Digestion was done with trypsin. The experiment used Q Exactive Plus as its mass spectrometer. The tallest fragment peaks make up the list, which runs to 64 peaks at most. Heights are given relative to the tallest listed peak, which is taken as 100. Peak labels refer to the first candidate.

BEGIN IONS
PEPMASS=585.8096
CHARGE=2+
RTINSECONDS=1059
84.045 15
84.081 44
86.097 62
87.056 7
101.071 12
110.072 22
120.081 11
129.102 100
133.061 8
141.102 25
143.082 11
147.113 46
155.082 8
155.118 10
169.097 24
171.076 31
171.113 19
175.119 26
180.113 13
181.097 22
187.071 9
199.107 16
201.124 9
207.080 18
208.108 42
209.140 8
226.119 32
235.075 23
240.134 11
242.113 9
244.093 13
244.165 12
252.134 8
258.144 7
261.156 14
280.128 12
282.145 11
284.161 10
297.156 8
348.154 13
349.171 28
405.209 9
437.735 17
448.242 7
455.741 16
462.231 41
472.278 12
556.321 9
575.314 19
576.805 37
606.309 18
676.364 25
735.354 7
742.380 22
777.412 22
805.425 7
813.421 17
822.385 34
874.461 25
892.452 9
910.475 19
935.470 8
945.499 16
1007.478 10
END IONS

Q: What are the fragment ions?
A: {"y1 +K": 147.113, "y2 +N": 261.156, "y4 +GS": 405.209, "y5 +G": 462.231, "y6 +L": 575.314, "y7 +T": 676.364, "y8 +T": 777.412, "y9 +P": 874.461, "y9^2": 437.735, "y10 +A": 945.499, "b2 +QP": 226.119, "b3 +A": 297.156, "y1-H2O": 129.102, "b2-H2O": 208.108, "b3-NH3": 280.128, "b9-H2O": 805.425, "b10-H2O": 892.452, "b11-NH3": 1007.478, "a1": 101.071, "prec-H2O^2": 576.805, "immonium Q-NH3": 84.045, "immonium K-NH3": 84.081, "immonium L/I": 86.097, "immonium N": 87.056}

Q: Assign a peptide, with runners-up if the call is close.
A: QPAPTTLGGSNK
Conf.: high
Could also be: n/a
Apparently also in the isolation window: M(+15.99)SISEGTVSDK (2+, m/z 585.27): b2 235.075, y3 349.171, y4 448.242, y6 606.309, y7 735.354, y8 822.385, y9 935.470